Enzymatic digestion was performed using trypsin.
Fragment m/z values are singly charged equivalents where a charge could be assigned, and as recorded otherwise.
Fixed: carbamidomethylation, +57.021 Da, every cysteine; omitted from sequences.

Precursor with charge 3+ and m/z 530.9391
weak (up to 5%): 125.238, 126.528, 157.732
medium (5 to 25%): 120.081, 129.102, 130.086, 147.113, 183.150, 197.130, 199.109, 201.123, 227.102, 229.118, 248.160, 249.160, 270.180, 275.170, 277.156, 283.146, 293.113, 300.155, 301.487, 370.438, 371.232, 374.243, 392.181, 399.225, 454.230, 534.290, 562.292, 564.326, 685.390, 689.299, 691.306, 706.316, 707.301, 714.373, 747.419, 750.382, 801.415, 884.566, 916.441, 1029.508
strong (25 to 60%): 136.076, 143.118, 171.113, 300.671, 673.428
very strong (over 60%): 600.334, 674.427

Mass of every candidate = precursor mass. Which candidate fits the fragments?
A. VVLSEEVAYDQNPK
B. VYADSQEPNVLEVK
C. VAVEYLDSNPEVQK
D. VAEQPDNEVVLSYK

C; VAVEYLDSNPEVQK.

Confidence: 0.99
Peak annotations:
y1 +K 147.11
y2 +Q 275.17
y3 +V 374.24
y5 +PE 600.33
y5^2+ 300.67
y6 +N 714.37
y7 +S 801.42
y8 +D 916.44
y9 +L 1029.51
b2 +VA 171.11
b3 +V 270.18
b4 +E 399.23
b5 +Y 562.29
y1-H2O 129.10
y1-NH3 130.09
a2 143.12
a5 534.29
int PE-CO 199.11
int VE-CO 201.12
int PE 227.10
int VE 229.12
int YL-CO 249.16
int YL 277.16
int EY 293.11
int AVE 300.16
int VEY 392.18
int PEVQ 454.23
imm(Y) 136.08